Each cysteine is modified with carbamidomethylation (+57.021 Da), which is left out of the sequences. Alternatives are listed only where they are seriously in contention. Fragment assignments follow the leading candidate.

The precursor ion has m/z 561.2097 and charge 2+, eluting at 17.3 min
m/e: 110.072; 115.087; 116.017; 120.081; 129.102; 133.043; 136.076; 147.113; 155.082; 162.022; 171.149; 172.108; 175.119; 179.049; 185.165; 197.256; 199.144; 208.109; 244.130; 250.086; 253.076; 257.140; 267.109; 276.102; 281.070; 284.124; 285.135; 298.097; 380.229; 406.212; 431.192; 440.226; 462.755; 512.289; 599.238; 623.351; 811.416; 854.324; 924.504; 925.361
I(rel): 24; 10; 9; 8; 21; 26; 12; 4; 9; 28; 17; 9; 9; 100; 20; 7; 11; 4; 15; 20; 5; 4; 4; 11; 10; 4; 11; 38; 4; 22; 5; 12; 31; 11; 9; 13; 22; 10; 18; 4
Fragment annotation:
m/z 110.072: imm H
m/z 120.081: imm F
m/z 133.043: a1
m/z 179.049: y1
m/z 250.086: y2
m/z 298.097: b2
m/z 431.192: int(PGFE)
m/z 599.238: b5
m/z 854.324: b8-H2O
m/z 925.361: b9-H2O
Likeliest peptide: CHPGFEGSAC - fairly confident
Modified residues: only the fixed ones; Theoretical neutral mass: 1120.4066 Da; Precursor mass error: -1.6 ppm; Share of listed intensity explained: 40%; Bonds covered: 4 of 9; Protein: Integrin beta-2 (ITGB2, P05107); Protein positions: 564-573; Protein's organism: Homo sapiens

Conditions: Sample from Homo sapiens. Conditions of this sample: material: sputum. The proteins underwent trypsin digestion. Data acquired on Q Exactive HF.